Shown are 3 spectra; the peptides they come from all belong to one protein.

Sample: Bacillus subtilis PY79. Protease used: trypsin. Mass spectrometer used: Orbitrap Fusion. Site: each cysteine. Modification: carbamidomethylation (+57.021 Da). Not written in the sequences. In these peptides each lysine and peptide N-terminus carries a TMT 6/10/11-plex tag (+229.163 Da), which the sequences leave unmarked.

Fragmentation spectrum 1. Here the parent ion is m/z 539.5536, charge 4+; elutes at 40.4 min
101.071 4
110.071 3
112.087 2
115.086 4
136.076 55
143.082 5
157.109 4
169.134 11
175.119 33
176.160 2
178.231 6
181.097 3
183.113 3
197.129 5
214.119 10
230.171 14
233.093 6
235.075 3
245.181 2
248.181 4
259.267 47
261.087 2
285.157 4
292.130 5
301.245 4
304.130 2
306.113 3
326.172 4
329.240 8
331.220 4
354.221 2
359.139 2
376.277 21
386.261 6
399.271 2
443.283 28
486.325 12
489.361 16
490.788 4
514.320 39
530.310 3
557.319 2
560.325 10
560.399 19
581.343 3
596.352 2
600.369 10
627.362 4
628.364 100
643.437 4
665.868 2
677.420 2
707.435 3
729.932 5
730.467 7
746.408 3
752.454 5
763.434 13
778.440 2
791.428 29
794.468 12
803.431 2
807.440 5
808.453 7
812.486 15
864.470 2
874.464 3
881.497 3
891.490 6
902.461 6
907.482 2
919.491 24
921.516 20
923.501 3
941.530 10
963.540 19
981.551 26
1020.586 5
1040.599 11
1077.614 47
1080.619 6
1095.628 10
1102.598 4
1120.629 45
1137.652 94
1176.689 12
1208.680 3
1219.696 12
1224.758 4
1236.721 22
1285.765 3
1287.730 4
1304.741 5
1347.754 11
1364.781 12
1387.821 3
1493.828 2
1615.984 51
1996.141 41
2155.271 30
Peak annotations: imm(Q) at 101.071; imm(R-NH3) at 112.087; imm(Y) at 136.076; y1-H2O at 157.109; VP-CO internal at 169.134; y1 at 175.119; VP internal at 197.129; tag ion at 230.171; YQ internal at 292.130; a1 at 301.245; PVE internal at 326.172; b1 at 329.240; y2 at 331.220; b2 at 386.261; b3 at 443.283; a4 at 486.325; b4 at 514.320; y4 at 557.319; y9-H2O++ at 560.325; PVEVR internal at 581.343; a5 at 600.369; b5 at 628.364; a6 at 763.434; b6 at 791.428; y6 at 812.486; a7 at 891.490; b7-NH3 at 902.461; b7 at 919.491; y7 at 941.530; y8 at 1040.599; y9-NH3 at 1120.629; y9 at 1137.652; y10-NH3 at 1219.696; y10 at 1236.721; y11-NH3 at 1347.754; y11 at 1364.781
Likeliest peptide: VGGANYQVPVEVRPERR [0.99]

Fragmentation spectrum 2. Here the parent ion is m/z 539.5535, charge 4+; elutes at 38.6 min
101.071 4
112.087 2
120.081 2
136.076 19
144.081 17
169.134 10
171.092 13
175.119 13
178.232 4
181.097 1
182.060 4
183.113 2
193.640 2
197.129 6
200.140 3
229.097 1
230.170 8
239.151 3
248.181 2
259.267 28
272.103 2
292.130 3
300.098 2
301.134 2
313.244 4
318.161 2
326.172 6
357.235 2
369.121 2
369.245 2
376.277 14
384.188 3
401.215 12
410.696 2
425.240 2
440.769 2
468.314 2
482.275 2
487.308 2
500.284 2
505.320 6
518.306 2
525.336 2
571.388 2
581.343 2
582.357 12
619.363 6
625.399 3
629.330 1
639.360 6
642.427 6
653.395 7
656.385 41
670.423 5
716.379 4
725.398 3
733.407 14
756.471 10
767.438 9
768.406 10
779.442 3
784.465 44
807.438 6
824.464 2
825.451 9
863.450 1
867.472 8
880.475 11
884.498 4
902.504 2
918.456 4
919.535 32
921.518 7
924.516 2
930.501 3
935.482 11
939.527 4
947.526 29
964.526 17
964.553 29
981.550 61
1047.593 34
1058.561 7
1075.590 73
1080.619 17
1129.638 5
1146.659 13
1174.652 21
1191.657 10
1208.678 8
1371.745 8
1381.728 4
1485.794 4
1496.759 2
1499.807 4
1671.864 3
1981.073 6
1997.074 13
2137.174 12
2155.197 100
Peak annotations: imm(Q) at 101.071; imm(R-NH3) at 112.087; imm(Y) at 136.076; VP-CO internal at 169.134; y1 at 175.119; b1++ at 193.640; VP internal at 197.129; tag ion at 230.170; YQ internal at 292.130; PVE internal at 326.172; y3-NH3 at 384.188; y3 at 401.215; VPVE internal at 425.240; b2-NH3 at 468.314; y8-H2O++ at 482.275; b3-NH3 at 525.336; PVEVR internal at 581.343; b4-NH3 at 582.357; y5-NH3 at 639.360; a5 at 642.427; b5-NH3 at 653.395; y5 at 656.385; b5 at 670.423; a6 at 756.471; b6-NH3 at 767.438; y6-NH3 at 768.406; b6 at 784.465; y7-NH3 at 867.472; y7 at 884.498; a7 at 919.535; b7-NH3 at 930.501; b7 at 947.526; y8-NH3 at 964.526; y8 at 981.550; a8 at 1047.593; b8-NH3 at 1058.561; b8 at 1075.590; y9 at 1080.619; a9 at 1146.659; b9 at 1174.652; y10-NH3 at 1191.657; y10 at 1208.678; y11 at 1371.745; y12 at 1485.794; b12 at 1499.807; b16 at 1981.073; parent at 2155.197
Likeliest peptide: RVGGANYQVPVEVRPER [0.99]

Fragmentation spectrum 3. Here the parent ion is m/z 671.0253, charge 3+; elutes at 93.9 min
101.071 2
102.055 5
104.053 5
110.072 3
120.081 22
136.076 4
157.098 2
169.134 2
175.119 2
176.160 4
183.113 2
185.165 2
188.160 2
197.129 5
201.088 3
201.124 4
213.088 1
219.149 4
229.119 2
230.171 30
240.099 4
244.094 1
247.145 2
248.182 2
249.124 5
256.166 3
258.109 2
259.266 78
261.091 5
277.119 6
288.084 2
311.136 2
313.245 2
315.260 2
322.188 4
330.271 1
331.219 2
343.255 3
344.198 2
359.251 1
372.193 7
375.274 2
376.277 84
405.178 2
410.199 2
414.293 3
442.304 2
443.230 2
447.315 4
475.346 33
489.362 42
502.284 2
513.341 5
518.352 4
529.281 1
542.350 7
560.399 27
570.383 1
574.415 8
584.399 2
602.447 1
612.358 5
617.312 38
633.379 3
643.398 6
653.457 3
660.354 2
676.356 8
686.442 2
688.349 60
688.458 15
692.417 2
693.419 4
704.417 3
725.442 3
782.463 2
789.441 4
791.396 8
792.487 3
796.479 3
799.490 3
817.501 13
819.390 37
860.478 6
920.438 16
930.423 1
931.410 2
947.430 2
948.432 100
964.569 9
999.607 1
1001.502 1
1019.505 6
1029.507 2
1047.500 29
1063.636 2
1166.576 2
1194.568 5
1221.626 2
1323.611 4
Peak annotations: imm(Q) at 101.071; imm(E) at 102.055; imm(M) at 104.053; imm(F) at 120.081; EV-CO internal at 201.124; VF-CO internal at 219.149; EV internal at 229.119; tag ion at 230.171; EQ-H2O internal at 240.099; VF internal at 247.145; FE-CO internal at 249.124; EQ internal at 258.109; ME internal at 261.091; FE internal at 277.119; b1 at 331.219; y1-NH3 at 359.251; y1 at 376.277; FEQ internal at 405.178; y2 at 489.362; b3 at 502.284; y3 at 560.399; b4 at 617.312; a5 at 660.354; b5 at 688.349; y4 at 688.458; a6 at 791.396; y5-H2O at 799.490; y5 at 817.501; b6 at 819.390; a7 at 920.438; b7-H2O at 930.423; b7-NH3 at 931.410; b7 at 948.432; y6 at 964.569; a8 at 1019.505; b8 at 1047.500; y7 at 1063.636; a9 at 1166.576; b9 at 1194.568; b10 at 1323.611
Likeliest peptide: TGNDAMEVFEQALK [0.99]

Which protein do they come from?
Small ribosomal subunit protein uS7 (rpsG, P21469).

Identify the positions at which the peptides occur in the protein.
TGNDAMEVFEQALK (54-67), RVGGANYQVPVEVRPER (79-95), VGGANYQVPVEVRPERR (80-96).

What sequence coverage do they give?
32 of 156 amino acid residues (21%).